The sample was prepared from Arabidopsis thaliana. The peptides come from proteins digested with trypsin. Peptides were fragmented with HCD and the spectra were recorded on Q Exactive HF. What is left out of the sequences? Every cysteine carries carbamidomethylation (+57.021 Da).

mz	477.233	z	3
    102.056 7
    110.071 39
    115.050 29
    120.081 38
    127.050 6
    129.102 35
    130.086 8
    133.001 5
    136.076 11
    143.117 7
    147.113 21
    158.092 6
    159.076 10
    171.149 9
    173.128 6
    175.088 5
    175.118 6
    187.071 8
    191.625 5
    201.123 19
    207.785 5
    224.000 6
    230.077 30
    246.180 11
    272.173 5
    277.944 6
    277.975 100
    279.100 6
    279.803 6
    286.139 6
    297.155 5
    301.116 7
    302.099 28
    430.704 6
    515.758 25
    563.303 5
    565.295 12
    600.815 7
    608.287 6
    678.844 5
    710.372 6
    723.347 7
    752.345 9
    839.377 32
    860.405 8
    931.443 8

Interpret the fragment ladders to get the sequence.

Charge 3+ and m/z 477.233 put the neutral mass of the precursor at 1428.677 Da.

We read the y series from the C-terminus, starting from water plus a proton (19.018):
y1 147.113: +128.095 = K
y? 723.347: +576.234 = an unresolved gap
y? 860.405: +137.058 = H
y? 931.443: +71.038 = A
Taking the last y ion from MH+ leaves 498.24 = an unresolved gap

We read the b series from the N-terminus, starting from a proton (1.007):
b? 115.050: +114.043 = perhaps N, or G + G
b? 230.077: +115.027 = D
b? 301.116: +71.039 = A

b 301.116 plus y 931.443 differs from the neutral mass plus two protons by 198.13 = perhaps V + V

Sequence with mass gaps: [gap 114.043]DA[gap 198.13]AH[gap 576.234]K.

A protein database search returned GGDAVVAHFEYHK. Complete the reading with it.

GG weighs 114.043, for the gap of 114.043.
VV weighs 198.137, for the gap of 198.13.
FEYH weighs 576.233, for the gap of 576.234.
The peptide's calculated mass is 1428.679 Da.

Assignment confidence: very high
Explained peaks: 102.056 (E immonium), 110.071 (H immonium), 115.050 (b2), 120.081 (F immonium), 129.102 (y1-H2O), 130.086 (y1-NH3), 136.076 (Y immonium), 147.113 (y1), 159.076 (int(DA-CO)), 187.071 (int(DA)), 230.077 (b3), 286.139 (int(DAV)), 301.116 (b4), 430.704 (y6²⁺), 515.758 (y8²⁺), 565.295 (y9²⁺), 600.815 (y10²⁺), 723.347 (y5), 860.405 (y6), 931.443 (y7)